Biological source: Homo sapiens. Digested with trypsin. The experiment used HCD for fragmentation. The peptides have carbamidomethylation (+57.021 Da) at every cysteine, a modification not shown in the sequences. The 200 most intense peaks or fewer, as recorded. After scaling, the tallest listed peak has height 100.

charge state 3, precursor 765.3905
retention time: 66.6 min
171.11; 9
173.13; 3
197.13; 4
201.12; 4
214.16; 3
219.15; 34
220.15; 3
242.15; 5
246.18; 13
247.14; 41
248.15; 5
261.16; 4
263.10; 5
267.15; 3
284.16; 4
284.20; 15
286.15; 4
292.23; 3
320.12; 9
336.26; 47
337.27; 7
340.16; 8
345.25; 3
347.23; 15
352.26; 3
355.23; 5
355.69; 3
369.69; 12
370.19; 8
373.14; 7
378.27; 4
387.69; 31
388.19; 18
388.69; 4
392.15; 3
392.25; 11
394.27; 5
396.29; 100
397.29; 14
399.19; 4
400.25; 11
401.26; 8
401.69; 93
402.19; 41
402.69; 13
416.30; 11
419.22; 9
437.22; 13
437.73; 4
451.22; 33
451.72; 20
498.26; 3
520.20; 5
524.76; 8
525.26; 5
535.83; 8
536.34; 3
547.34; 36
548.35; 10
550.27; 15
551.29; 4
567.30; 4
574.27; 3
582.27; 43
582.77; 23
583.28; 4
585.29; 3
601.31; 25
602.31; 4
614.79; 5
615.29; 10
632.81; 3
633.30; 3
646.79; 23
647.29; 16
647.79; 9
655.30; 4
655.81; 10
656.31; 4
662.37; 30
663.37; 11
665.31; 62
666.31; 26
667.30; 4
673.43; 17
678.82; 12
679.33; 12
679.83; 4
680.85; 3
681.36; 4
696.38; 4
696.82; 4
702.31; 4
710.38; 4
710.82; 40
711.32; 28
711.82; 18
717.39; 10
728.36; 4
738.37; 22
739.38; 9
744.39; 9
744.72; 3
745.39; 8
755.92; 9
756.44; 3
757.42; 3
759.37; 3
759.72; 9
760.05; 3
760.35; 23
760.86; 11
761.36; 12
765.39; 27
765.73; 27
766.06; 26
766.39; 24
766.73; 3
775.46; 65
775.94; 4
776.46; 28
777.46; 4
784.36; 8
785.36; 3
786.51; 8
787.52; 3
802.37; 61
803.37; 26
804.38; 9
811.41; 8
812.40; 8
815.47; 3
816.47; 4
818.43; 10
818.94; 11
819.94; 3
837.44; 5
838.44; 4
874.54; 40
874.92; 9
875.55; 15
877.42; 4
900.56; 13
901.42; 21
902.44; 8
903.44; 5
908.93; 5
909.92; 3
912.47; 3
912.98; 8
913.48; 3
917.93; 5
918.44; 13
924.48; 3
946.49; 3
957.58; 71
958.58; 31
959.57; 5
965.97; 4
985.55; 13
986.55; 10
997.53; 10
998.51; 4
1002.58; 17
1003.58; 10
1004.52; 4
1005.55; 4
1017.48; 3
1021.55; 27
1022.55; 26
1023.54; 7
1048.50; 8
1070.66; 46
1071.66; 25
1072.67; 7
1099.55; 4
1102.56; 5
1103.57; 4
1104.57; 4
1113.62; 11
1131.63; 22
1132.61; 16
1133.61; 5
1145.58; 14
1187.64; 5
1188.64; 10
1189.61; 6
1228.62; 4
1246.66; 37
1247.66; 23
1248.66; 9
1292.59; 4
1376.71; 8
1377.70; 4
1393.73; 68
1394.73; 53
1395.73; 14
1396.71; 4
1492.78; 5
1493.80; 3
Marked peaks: 401.69 -> b6²⁺, 1393.73 -> y12, 775.46 -> y7, 665.31 -> b5, 802.37 -> b6, 1394.73 -> y12 isotope, 582.27 -> b9²⁺, 247.14 -> internal-FV, 402.19 -> b6²⁺ isotope, 710.82 -> b11²⁺, 1246.66 -> y11, 547.34 -> y5, 219.15 -> internal-FV-CO, 451.22 -> b7²⁺, 662.37 -> y6, 776.46 -> y7 isotope, 711.32 -> b11²⁺ isotope, 765.39 -> p³⁺, 803.37 -> b6 isotope, 666.31 -> b5 isotope, 601.31 -> b5-CH4SO, 582.77 -> b9²⁺ isotope, 1247.66 -> y11 isotope, 646.79 -> b10²⁺, 760.35 -> b12²⁺, 738.37 -> b6-CH4SO, 1131.63 -> y10, 451.72 -> b7²⁺ isotope, 711.82 -> b11²⁺ 2nd isotope, 1002.58 -> y9, 647.29 -> b10²⁺ isotope, 347.23 -> y3, 1395.73 -> y12 2nd isotope, 246.18 -> y2, 402.69 -> b6²⁺ 2nd isotope, 985.55 -> y9-NH3, 761.36 -> b12²⁺ 2nd isotope, 760.86 -> b12²⁺ isotope, 663.37 -> y6 isotope, 1113.62 -> y10-H2O, 986.55 -> y9-NH3 isotope, 548.35 -> y5 isotope, 1248.66 -> y11 2nd isotope, 647.79 -> b10²⁺ 2nd isotope, 804.38 -> b6 2nd isotope, 524.76 -> b8²⁺, 1376.71 -> y12-NH3, 784.36 -> b6-H2O, 1048.50 -> b8, 373.14 -> internal-DEQ, 525.26 -> b8²⁺ isotope, 248.15 -> internal-FV isotope, 520.20 -> internal-FDEQ, 1492.78 -> y13, 263.10 -> internal-FD, 908.93 -> b15-H2O²⁺, 837.44 -> b7-CH4SO, 917.93 -> b15²⁺, 702.31 -> b11-NH3²⁺, 777.46 -> y7 2nd isotope, 838.44 -> b7-CH4SO isotope, 602.31 -> b5-CH4SO isotope, 201.12 -> internal-SL, 583.28 -> b9²⁺ 2nd isotope, 785.36 -> b6-H2O isotope, 220.15 -> internal-FV-CO isotope, 173.13 -> internal-SL-CO, 392.15 -> internal-FDE
Matches:
1. M[Oxidation]RFVDHVFDEQVIDSLTVK (prob. 99%)
Modifications: oxidation on M1
Matched intensity: 51%
Protein match: Dolichyl-diphosphooligosaccharide--protein glycosyltransferase subunit 1 (RPN1, P04843)
Position in protein: 353-371
Organism: Homo sapiens
Stretches of unproven order: M1-D5, V18-K19